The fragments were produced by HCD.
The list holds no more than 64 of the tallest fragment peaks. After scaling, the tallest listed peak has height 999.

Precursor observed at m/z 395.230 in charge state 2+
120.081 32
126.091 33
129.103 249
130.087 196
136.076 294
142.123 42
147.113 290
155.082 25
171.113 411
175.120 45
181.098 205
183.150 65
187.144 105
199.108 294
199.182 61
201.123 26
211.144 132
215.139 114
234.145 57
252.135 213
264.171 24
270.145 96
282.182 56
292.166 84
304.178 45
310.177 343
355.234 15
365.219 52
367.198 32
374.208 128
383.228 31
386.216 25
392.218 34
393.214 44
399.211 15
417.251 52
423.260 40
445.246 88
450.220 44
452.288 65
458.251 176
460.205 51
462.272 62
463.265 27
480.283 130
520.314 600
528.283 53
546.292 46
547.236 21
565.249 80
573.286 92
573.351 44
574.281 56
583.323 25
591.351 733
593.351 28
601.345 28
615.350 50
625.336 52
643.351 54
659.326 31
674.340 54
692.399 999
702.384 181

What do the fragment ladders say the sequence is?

Precursor record: m/z 395.230 | charge 2+ | neutral mass 788.445 Da.

Start at 19.018 (water plus a proton) and follow the y series from the C-terminus:
y1 147.113: +128.095 = K
y2 310.177: +163.064 = Y
y3 423.260: +113.083 = L/I
y4 520.314: +97.054 = P
y5 591.351: +71.037 = A
y6 692.399: +101.048 = T
Mass difference, last y ion to MH+: 97.05 = P

b ions, from the N-terminus, starting at a proton (1.007):
b2 199.108: +198.101 = a gap that may be P + T (this step gives no order)
b3 270.145: +71.037 = A
b4 367.198: +97.053 = P
b5 480.283: +113.085 = L/I
b6 643.351: +163.068 = Y
MH+ less water exceeds the last b ion by 128.09, corresponding to K

Record: peptide PTAPLYK, matched; mass 788.443 Da, calculated. The masses do not tell L from I, so that choice is not read from the ladders.

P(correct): 99%
Assigned peaks: y1 at 147.113; y2 at 310.177; y3 at 423.260; y4 at 520.314; y5 at 591.351; y6 at 692.399; b2 at 199.108; b3 at 270.145; b4 at 367.198; b5 at 480.283; b6 at 643.351; y1-H2O at 129.103; y1-NH3 at 130.087; y2-H2O at 292.166; b2-H2O at 181.098; b3-H2O at 252.135; b5-H2O at 462.272; b6-H2O at 625.336; a2 at 171.113; a5 at 452.288; a6 at 615.350; int PL-CO at 183.150; int PL at 211.144; int APL at 282.182; int PLY at 374.208; int TAPL at 383.228; int APLY at 445.246; immonium Y at 136.076